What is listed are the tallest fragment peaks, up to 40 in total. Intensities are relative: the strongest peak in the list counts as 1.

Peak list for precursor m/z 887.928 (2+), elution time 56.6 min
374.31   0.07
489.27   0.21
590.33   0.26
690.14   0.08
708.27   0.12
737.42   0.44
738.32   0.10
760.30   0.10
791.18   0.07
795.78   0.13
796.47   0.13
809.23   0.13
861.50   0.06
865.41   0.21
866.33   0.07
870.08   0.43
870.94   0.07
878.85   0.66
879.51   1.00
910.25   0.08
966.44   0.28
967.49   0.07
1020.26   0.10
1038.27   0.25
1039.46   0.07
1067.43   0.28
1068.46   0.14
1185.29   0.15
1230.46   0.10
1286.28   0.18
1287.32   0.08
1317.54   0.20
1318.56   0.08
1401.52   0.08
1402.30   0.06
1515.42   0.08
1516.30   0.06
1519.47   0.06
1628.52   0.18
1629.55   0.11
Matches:
  ALASDSYTTQFTDNLK: 0.99
PTMs: none
Explained intensity: 75%
Bonds covered: 13 of 15
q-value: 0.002
Specificity: one end was not made by the enzyme
Annotation: 878.85 parent-H2O^2, 737.42 y6, 966.44 y8, 1067.43 y9, 590.33 y5, 1038.27 b10, 489.27 y4, 865.41 y7, 1317.54 y11, 1286.28 b12, 1628.52 b15, 1185.29 b11, 1068.46 y9 M+1, 795.78 y14^2, 809.23 b8, 708.27 b7, 1629.55 b15 M+1, 760.30 y13^2, 738.32 y6 M+1, 1230.46 y10, 1020.26 b10-H2O, 690.14 b7-H2O, 1401.52 b13, 910.25 b9, 1287.32 b12 M+1, 1318.56 y11 M+1, 1515.42 b14, 1039.46 b10 M+1, 866.33 y7 M+1, 791.18 b8-H2O, 967.49 y8 M+1, 374.31 y3, 1519.47 y13, 1516.30 b14 M+1

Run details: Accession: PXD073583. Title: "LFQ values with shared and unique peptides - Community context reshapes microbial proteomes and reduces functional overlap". Synthetic consortia of gut-derived bacteria were grown as single cultures, pairwise cultures and four-member communities in YCFA medium with wheat straw fiber or fructose as the carbon source. Proteomes of cell pellets and supernatants were profiled to test how community partners, versus carbon source, shape each species' protein abundance and functional overlap. Sample details: medium: YCFA medium. The peptides result from digestion with trypsin. Peptides were fragmented with CID. Low-resolution MS/MS; allow 0.5 m/z on fragment masses.